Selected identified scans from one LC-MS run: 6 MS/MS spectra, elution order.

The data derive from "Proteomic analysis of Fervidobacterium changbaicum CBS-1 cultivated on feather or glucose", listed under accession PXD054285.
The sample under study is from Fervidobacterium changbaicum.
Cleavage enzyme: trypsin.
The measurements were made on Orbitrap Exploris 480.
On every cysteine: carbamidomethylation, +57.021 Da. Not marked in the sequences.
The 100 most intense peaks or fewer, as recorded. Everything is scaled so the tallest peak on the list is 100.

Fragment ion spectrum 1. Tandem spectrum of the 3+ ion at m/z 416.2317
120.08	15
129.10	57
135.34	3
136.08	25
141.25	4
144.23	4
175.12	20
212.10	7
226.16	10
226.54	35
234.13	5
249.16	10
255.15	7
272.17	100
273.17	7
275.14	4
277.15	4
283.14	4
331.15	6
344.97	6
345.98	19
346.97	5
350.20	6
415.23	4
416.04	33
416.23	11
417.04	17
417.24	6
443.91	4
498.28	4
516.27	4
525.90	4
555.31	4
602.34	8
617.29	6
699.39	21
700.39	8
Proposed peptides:
  HPNAKPWQIR (very likely)
Measured neutral mass: 1245.673 Da | Order not fixed by the main ion series: P2-K5, W7-I9
Assigned peaks: {"175.12": "y1", "602.34": "y4", "699.39": "y5", "350.20": "y5++", "555.31": "y9++", "331.15": "b3-H2O", "416.23": "parent+++"}

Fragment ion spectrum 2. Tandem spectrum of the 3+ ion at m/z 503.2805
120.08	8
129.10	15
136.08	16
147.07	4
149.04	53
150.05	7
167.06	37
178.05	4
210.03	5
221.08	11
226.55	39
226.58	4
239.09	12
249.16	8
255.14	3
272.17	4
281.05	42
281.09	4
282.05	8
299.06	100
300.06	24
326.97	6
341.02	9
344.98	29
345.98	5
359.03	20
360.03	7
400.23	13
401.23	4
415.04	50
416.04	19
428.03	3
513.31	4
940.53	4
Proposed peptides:
  LYYKVDVNLGAPR (very likely)
Measured neutral mass: 1506.820 Da | Order not fixed by the main ion series: L1-K4, V5-N8, G10-A11, P12-R13
Assigned peaks: {"272.17": "y2", "400.23": "y4", "513.31": "y5", "940.53": "y9", "255.14": "y2-NH3", "249.16": "a2", "136.08": "imm. Y", "401.23": "y4 isotope"}

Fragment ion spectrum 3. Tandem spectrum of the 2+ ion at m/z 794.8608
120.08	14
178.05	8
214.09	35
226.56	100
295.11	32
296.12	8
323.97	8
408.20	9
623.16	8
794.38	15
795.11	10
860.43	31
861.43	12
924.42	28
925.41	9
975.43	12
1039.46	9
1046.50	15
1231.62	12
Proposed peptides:
  FM[Oxidation]IAADPYDGGLM[Oxidation]R (very likely)
From protein: Sugar ABC transporter substrate-binding protein (CBS1_03595, A0ABX5QR18) | Measured neutral mass: 1587.707 Da | Order not fixed by the main ion series: F1-M2, P7-R14
Assigned peaks: {"924.42": "y8", "1039.46": "y9", "295.11": "b2", "408.20": "b3", "860.43": "y8-CH4SO", "120.08": "imm. F", "296.12": "b2 isotope", "861.43": "y8-CH4SO isotope"}

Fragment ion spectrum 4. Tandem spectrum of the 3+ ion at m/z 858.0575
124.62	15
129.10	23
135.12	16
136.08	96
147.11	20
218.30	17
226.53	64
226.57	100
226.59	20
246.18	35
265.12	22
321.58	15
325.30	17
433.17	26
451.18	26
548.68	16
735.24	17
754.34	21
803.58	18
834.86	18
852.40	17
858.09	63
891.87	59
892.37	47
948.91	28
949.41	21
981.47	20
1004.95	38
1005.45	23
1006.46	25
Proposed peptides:
  GEYTILICDGTACHMEGSMSLVK (very likely)
From protein: NADH-quinone oxidoreductase subunit NuoE (CBS1_01720, A0ABX5QQ78) | Measured neutral mass: 2571.151 Da | Order not fixed by the main ion series: G1-T4, C8-D9, G10-H14, M15-L21
Assigned peaks: {"147.11": "y1", "246.18": "y2", "981.47": "y9", "754.34": "y14++", "891.87": "y16++", "1004.95": "y18++", "451.18": "b4", "129.10": "y1-H2O", "433.17": "b4-H2O", "265.12": "YT internal", "136.08": "imm. Y", "892.37": "y16++ isotope", "1005.45": "y18++ isotope"}

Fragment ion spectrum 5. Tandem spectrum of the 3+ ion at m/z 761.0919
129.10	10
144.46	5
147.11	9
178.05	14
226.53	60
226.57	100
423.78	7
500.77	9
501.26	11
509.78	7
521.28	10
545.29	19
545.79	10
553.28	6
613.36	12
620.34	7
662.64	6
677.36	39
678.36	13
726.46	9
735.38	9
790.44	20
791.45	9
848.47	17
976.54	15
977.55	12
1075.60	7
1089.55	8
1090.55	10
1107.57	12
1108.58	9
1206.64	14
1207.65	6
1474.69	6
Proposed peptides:
  NIEHLQISTAVVSVLGVM[Oxidation]NLK (near certain)
Measured neutral mass: 2280.254 Da | Order not fixed by the main ion series: N1-Q6, S8-A10, S13-V14, M18-L20
Assigned peaks: {"147.11": "y1", "521.28": "y4", "620.34": "y5", "677.36": "y6", "790.44": "y7", "976.54": "y9", "1075.60": "y10", "735.38": "b6", "848.47": "b7", "1107.57": "b10", "1206.64": "b11", "129.10": "y1-H2O", "613.36": "y6-CH4SO", "509.78": "b9-H2O++", "1089.55": "b10-H2O", "1090.55": "b10-NH3", "545.29": "b10-H2O++", "545.79": "b10-H2O++ isotope", "678.36": "y6 isotope", "791.45": "y7 isotope", "1108.58": "b10 isotope"}

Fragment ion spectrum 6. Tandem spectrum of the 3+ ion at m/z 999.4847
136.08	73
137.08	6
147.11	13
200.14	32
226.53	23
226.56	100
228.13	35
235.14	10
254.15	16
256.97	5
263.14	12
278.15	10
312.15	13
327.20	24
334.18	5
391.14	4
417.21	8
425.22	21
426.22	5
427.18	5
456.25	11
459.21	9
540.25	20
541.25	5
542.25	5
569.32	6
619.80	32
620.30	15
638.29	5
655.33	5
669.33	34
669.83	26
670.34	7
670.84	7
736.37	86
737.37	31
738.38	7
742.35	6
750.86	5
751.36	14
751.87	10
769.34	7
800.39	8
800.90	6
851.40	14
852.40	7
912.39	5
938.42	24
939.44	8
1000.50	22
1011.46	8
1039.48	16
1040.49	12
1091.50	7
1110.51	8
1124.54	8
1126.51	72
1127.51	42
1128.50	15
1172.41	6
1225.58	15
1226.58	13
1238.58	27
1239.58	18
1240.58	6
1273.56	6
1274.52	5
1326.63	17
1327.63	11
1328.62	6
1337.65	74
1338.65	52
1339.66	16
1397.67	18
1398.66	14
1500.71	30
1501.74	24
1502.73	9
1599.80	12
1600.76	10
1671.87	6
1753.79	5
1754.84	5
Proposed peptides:
  NLVEIMASHENVYVATVSTSDPVDFMK (near certain)
Measured neutral mass: 2995.432 Da | Order not fixed by the main ion series: N1-L2, M6-E10, P22-V23
Assigned peaks: {"147.11": "y1", "278.15": "y2", "425.22": "y3", "540.25": "y4", "736.37": "y6", "851.40": "y7", "938.42": "y8", "1039.48": "y9", "1126.51": "y10", "1225.58": "y11", "1326.63": "y12", "1397.67": "y13", "228.13": "b2", "327.20": "b3", "456.25": "b4", "569.32": "b5", "1124.54": "b10", "1238.58": "b11", "619.80": "b11++", "1337.65": "b12", "669.33": "b12++", "1500.71": "b13", "750.86": "b13++", "1599.80": "b14", "800.39": "b14++", "742.35": "b13-NH3++", "1754.84": "b16-NH3", "200.14": "a2", "235.14": "VY-CO internal", "263.14": "VY internal", "312.15": "DPV internal", "334.18": "YVA internal", "391.14": "STSD internal", "427.18": "DPVD internal", "136.08": "imm. Y", "137.08": "imm. Y isotope", "426.22": "y3 isotope", "541.25": "y4 isotope", "620.30": "b11++ isotope", "669.83": "b12++ isotope", "737.37": "y6 isotope", "738.38": "y6 2nd isotope", "852.40": "y7 isotope", "1040.49": "y9 isotope", "1127.51": "y10 isotope", "1226.58": "y11 isotope", "1239.58": "b11 isotope", "1240.58": "b11 2nd isotope", "1327.63": "y12 isotope", "1338.65": "b12 isotope", "1339.66": "b12 2nd isotope", "1398.66": "y13 isotope"}